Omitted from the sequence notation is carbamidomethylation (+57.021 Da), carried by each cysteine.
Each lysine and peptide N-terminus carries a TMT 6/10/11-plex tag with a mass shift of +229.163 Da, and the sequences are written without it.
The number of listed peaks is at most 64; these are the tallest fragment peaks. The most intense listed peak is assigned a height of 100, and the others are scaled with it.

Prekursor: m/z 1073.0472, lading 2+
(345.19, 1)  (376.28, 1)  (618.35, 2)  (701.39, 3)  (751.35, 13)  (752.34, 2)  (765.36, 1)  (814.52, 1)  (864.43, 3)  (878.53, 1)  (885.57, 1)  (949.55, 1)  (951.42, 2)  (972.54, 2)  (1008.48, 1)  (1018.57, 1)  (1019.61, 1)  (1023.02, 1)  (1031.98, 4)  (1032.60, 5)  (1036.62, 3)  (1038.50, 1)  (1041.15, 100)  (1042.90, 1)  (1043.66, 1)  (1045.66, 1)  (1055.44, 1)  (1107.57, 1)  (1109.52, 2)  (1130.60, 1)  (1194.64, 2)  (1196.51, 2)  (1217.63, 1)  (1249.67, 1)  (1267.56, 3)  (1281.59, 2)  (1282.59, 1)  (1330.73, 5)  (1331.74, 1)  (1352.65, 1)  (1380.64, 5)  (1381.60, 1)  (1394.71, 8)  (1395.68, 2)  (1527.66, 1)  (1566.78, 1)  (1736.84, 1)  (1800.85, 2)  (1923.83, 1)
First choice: DSFGDLSSASAIM(ox)GNAK - secure
Mods: oxidation on M13 | Calculated mass: 2144.0825 Da | Precursor mass error: -1.2 ppm | Explained intensity: 26% | Backbone bonds with an ion: 10 of 16 | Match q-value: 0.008 | Precursor neutral mass: 2144.080 Da | Order not fixed by the main ion series: S2-D5, G14-A16
Interpreted peaks: {"b1": 345.19, "y1": 376.28, "b5": 751.35, "b5 13C": 752.34, "y5": 765.36, "b6": 864.43, "y8": 1036.62, "b8": 1038.50, "b9": 1109.52, "b10": 1196.51, "b11": 1267.56, "y11": 1281.59, "y11 13C": 1282.59, "b12": 1380.64, "b12 13C": 1381.60, "y12": 1394.71, "y12 13C": 1395.68, "b13": 1527.66}

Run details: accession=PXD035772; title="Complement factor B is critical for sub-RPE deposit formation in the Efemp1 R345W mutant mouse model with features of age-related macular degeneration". The specimen is from Mus musculus. Proteolytic enzyme: trypsin. For these measurements the instrument was Orbitrap Fusion Lumos and fragmentation was done by CID. Fragment tolerance: 0.5 m/z.